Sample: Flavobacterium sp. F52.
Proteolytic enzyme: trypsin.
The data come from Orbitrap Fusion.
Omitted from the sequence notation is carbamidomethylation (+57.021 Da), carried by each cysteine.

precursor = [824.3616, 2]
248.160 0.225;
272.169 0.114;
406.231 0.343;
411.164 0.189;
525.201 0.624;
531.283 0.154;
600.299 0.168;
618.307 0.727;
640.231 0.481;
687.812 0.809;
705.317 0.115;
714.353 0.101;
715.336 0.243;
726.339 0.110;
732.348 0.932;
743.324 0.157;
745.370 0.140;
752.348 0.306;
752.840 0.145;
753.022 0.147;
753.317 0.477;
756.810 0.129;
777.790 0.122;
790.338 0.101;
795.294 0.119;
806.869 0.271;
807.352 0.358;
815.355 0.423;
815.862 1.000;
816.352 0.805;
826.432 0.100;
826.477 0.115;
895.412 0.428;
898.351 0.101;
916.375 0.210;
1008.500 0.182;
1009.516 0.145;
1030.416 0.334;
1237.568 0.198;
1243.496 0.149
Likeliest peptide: GSEHNDLYNPDGTTK 0.99
Formula: C68H102N20O28
Calculated monoisotopic mass: 1646.7172 Da
Error: -5.2 ppm
Bond coverage: 10 of 14
Assignments:
248.160 0.225 "y(2)";
272.169 0.114 "unknown";
406.231 0.343 "y(4)";
411.164 0.189 "b(4)";
525.201 0.624 "b(5)";
531.283 0.154 "unknown";
600.299 0.168 "y(6)-H2O";
618.307 0.727 "y(6)";
640.231 0.481 "b(6)";
687.812 0.809 "y(12)++";
705.317 0.115 "unknown";
714.353 0.101 "y(7)-H2O";
715.336 0.243 "y(7)-NH3";
726.339 0.110 "unknown";
732.348 0.932 "y(7)";
743.324 0.157 "y(13)-H2O++";
745.370 0.140 "unknown";
752.348 0.306 "y(13)++";
752.840 0.145 "unknown";
753.022 0.147 "unknown";
753.317 0.477 "b(7)";
756.810 0.129 "unknown";
777.790 0.122 "unknown";
790.338 0.101 "unknown";
795.294 0.119 "unknown";
806.869 0.271 "unknown";
807.352 0.358 "unknown";
815.355 0.423 "precursor-H2O++";
815.862 1.000 "precursor-NH3++";
816.352 0.805 "unknown";
826.432 0.100 "unknown";
826.477 0.115 "unknown";
895.412 0.428 "y(8)";
898.351 0.101 "b(8)-H2O";
916.375 0.210 "b(8)";
1008.500 0.182 "y(9)";
1009.516 0.145 "unknown";
1030.416 0.334 "b(9)";
1237.568 0.198 "y(11)";
1243.496 0.149 "unknown"